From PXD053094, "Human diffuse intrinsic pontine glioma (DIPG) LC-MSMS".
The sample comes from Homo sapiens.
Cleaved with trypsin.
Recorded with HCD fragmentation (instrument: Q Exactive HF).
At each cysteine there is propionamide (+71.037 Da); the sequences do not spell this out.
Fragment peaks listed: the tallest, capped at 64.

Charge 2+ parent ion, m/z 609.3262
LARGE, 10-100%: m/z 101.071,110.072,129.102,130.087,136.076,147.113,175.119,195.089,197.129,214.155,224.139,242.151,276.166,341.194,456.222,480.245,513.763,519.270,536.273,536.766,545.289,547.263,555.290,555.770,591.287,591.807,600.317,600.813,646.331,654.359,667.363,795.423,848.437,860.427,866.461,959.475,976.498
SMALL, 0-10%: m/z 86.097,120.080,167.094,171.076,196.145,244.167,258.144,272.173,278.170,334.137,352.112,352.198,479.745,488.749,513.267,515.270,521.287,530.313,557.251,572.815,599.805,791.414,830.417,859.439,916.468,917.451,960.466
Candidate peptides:
- QLQGHVVDGHK [99%]
Mods: none
Formula: C52H84N18O16
Error: +5.4 ppm
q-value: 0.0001
Source protein: Probable RNA-binding protein 19 (RBM19, Q9Y4C8)
Protein's organism: Homo sapiens
Precursor neutral mass: 1216.638 Da
Residues whose order the peaks leave open: G9-H10
Interpreted peaks:
  600.813 prec-NH3++
  600.317 prec-H2O++
  129.102 y1-H2O
  110.072 immonium H
  147.113 y1
  341.194 y3
  848.437 y8
  214.155 a2
  547.263 b5-NH3
  545.289 y10++
  101.071 a1
  555.290 y5
  654.359 y6
  976.498 y9
  860.427 b8-NH3
  456.222 y4
  480.245 y9-NH3++
  959.475 y9-NH3
  242.151 b2
  130.087 y1-NH3
  224.139 b2-H2O
  646.331 b6-NH3
  195.089 internal GH
  536.273 b10++
  859.439 b8-H2O
  791.414 y7
  917.451 b9-NH3
  352.198 b3-H2O
  479.745 y9-H2O++
  167.094 internal GH-CO
  916.468 b9-H2O
  86.097 immonium L/I
  488.749 y9++